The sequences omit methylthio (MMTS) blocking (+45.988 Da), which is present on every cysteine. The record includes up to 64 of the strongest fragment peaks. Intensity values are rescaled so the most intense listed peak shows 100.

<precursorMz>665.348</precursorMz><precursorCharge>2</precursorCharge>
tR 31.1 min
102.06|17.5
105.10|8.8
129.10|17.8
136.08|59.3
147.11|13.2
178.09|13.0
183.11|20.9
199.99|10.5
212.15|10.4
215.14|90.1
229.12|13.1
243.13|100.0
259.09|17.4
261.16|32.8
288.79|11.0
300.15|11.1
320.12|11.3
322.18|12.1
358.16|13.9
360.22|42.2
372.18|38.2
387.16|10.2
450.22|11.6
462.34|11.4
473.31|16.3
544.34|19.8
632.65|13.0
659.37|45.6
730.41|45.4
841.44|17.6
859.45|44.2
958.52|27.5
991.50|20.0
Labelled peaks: 102.06 E immonium; 129.10 y(1)-H2O; 147.11 y(1); 215.14 a(2); 229.12 internal EV; 243.13 b(2); 259.09 internal EE; 261.16 y(3); 300.15 internal VEA; 358.16 internal EEV; 360.22 y(4); 372.18 b(3); 473.31 y(5); 544.34 y(6); 659.37 y(7); 730.41 y(8); 841.44 y(9)-H2O; 859.45 y(9); 958.52 y(10)
Rank 1: LEEVEAN[Deamidated]AIVGGK (confidence 99%)
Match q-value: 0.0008; Protein match: Paramyosin, long form (LOC103508718, A0A3Q0IRX6); Taxon: Diaphorina citri; Precursor neutral mass: 1328.681 Da

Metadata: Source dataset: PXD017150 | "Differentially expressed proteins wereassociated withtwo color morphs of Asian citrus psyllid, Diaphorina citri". The sample is from Diaphorina citri. Whole psyllids cryoground, TCA/acetone precipitation, urea/TEAB resuspension, DTT reduction, MMTS alkylation, trypsin digestion, MCX SPE cleanup; LC-MS/MS on a Q Exactive. Proteins were subjected to digestion with trypsin. Analysis was carried out on Q Exactive.